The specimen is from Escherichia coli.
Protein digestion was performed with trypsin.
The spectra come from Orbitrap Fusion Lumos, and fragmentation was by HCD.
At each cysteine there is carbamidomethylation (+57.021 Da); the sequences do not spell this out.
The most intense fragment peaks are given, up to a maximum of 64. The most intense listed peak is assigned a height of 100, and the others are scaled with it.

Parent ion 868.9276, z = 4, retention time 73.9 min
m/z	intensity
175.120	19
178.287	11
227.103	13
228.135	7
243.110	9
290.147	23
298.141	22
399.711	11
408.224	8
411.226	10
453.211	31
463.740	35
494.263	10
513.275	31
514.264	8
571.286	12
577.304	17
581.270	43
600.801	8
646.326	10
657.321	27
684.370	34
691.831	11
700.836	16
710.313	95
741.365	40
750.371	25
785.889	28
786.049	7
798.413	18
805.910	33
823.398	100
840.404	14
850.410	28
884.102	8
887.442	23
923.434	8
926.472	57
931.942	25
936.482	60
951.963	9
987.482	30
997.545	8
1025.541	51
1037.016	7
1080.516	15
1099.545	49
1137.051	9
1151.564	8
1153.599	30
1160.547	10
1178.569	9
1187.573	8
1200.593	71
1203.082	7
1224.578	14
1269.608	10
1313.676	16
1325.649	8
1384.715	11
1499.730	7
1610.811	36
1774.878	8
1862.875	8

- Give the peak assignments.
  175.120 = y1 +R | 290.147 = y2 +D | 453.211 = y3 +Y | 581.270 = y4 +Q | 710.313 = y5 +E | 823.398 = y6 +L | 936.482 = y7 +L | 1099.545 = y8 +Y | 1200.593 = y9 +T | 600.801 = y9++ | 1313.676 = y10 +I | 1384.715 = y11 +A | 1610.811 = y13 +PE | 805.910 = y13++ | 887.442 = y14++ +Y | 951.963 = y15++ +E | 987.482 = y16++ +A | 1037.016 = y17++ +V | 1160.547 = y19++ +CS | 1224.578 = y20++ +Q | 514.264 = b4 | 571.286 = b5 +G | 684.370 = b6 +I | 798.413 = b7 +N | 399.711 = b7++ | 926.472 = b8 +Q | 463.740 = b8++ | 1025.541 = b9 +V | 513.275 = b9++ | 1153.599 = b10 +Q | 577.304 = b10++ | 657.321 = b11++ +C | 700.836 = b12++ +S | 1499.730 = b13 +V | 750.371 = b13++ | 785.889 = b14++ +A | 850.410 = b15++ +E | 1862.875 = b16 +Y | 931.942 = b16++ | 1080.516 = b19++ +PEA | 1137.051 = b20++ +I | 1187.573 = b21++ +T | 1325.649 = b23++ +YL | 691.831 = b12-H2O++ | 741.365 = b13-H2O++ | 923.434 = b16-NH3++ | 1178.569 = b21-H2O++ | 997.545 = a9 | 227.103 = internal-PE | 228.135 = internal-IN | 243.110 = internal-NQ | 298.141 = internal-PEA | 411.226 = internal-PEAI

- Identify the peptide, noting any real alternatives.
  {"RIEDGINQVQCSVAEYPEAITYLLEQYDR": "99%"}

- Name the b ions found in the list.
  b4, b5, b6, b7, b8, b9, b10, b11, b12, b13, b14, b15, b16, b19, b20, b21 and b23.

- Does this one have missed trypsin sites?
  Missed after R1; count 1.

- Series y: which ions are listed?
  y1, y2, y3, y4, y5, y6, y7, y8, y9, y10, y11, y13, y14, y15, y16, y17, y19 and y20.